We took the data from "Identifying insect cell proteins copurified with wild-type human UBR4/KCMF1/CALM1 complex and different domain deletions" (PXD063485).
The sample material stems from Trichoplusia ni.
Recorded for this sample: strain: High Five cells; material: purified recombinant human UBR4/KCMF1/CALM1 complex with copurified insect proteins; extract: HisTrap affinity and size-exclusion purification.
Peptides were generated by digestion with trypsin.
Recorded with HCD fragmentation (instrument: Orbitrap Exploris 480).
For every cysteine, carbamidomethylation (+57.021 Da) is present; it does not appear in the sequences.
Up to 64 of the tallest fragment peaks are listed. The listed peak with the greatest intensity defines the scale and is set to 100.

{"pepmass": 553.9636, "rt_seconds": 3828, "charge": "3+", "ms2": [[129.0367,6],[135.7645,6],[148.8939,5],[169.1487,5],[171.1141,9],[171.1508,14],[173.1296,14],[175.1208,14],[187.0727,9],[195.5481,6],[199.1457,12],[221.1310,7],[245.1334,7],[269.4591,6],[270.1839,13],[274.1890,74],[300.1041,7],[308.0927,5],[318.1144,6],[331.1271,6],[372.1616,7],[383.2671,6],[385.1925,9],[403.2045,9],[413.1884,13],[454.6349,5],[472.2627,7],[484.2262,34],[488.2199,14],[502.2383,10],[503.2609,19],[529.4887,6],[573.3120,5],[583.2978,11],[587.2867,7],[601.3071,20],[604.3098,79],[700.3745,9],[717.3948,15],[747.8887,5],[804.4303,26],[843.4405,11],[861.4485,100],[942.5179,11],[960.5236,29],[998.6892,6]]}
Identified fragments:
| m/z | ion |
|---|---|
| 175.1208 | y1 +R |
| 274.1890 | y2 +V |
| 503.2609 | y4 +ND |
| 604.3098 | y5 +T |
| 717.3948 | y6 +I |
| 804.4303 | y7 +S |
| 861.4485 | y8 +G |
| 960.5236 | y9 +V |
| 187.0727 | b2 +EG |
| 318.1144 | b3 +M |
| 502.2383 | b5 +IA |
| 601.3071 | b6 +V |
| 700.3745 | b7 +V |
| 587.2867 | y5-NH3 |
| 843.4405 | y8-H2O |
| 300.1041 | b3-H2O |
| 413.1884 | b4-H2O |
| 484.2262 | b5-H2O |
| 583.2978 | b6-H2O |
| 573.3120 | a6 |
| 171.1141 | int AV |
| 171.1508 | int VV-CO |
| 199.1457 | int VV |
| 245.1334 | int MI |
| 270.1839 | int AVV |
| 331.1271 | int TND |
| 383.2671 | int IAVV |
Top hit: EGMIAVVVGSITNDVR 99%
Intensity explained: 80%
Bonds covered: 12 of 15
Organism: Trichoplusia ni
Measured neutral mass: 1658.869 Da
Order not fixed by the main ion series: E1-G2, I4-A5, N13-D14